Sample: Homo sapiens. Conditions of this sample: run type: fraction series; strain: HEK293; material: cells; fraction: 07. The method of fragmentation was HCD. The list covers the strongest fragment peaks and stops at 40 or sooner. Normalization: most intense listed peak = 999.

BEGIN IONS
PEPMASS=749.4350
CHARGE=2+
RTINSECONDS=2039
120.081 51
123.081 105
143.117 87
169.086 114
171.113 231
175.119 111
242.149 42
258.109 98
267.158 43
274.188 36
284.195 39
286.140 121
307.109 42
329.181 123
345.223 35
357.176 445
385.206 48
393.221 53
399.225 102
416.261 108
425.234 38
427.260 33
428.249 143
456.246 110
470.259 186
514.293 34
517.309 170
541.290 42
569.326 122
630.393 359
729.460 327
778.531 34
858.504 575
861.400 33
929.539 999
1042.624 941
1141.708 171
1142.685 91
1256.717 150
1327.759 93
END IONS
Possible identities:
* VAADVLAEVITAAVR 99%
Chemical formula: C66H116N18O21
Precursor mass error: -0.5 ppm
Share of listed intensity explained: 83%
Backbone bonds with an ion: 13 of 14
Species: Homo sapiens
Precursor neutral mass: 1496.855 Da
Stretches of unproven order: V1-A2
Interpreted peaks: y1 at 175.119; y2 at 274.188; y3 at 345.223; y4 at 416.261; y5 at 517.309; y6 at 630.393; y7 at 729.460; y8 at 858.504; y9 at 929.539; y10 at 1042.624; y12 at 1256.717; y13 at 1327.759; b2 at 171.113; b3 at 242.149; b4 at 357.176; b5 at 456.246; b6 at 569.326; a2 at 143.117; a4 at 329.181; a5 at 428.249; int AAD at 258.109; int VLA at 284.195; int ADV at 286.140; int ADVL at 399.225